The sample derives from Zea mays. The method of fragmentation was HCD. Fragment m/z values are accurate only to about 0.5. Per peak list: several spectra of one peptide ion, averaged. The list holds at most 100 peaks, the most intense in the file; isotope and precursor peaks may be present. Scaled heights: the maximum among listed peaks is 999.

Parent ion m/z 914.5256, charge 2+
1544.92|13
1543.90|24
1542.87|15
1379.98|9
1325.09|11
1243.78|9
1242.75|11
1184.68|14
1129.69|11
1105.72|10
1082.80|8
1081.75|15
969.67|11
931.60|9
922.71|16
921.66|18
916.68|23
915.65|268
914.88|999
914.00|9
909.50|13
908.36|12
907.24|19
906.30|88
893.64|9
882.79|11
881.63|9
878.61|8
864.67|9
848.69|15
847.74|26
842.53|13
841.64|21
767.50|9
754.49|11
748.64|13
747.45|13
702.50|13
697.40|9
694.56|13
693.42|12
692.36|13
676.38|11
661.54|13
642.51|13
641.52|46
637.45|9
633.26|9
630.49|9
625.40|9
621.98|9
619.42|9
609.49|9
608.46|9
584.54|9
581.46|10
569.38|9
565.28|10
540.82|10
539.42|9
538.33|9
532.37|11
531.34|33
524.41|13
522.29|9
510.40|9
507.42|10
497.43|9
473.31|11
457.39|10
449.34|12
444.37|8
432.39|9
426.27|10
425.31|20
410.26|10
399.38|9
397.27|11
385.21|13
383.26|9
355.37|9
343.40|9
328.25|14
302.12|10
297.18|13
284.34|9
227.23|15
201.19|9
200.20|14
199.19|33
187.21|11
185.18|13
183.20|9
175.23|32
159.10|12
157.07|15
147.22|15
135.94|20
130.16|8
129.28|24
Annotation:
ion	m/z
y1	175.23
y4	473.31
y10	1081.75
y14	1379.98
b5	619.42
b6	676.38
b7	747.45
b9	931.60
b11	1129.69
b12	1242.75
y1-H2O	157.07
y3-NH3	328.25
y5-NH3	569.38
b2-H2O	302.12
Imm-Y	135.94
y10 13C	1082.80
b12 13C	1243.78
Match: RYEAVGAPSVVIIQAVR
Est. probability: 0.99
Elemental formula: C82H138N24O23 | Explained intensity: 8% | Stretches of unproven order: R1-E3, A4-V5, P8-S9, Q14-V16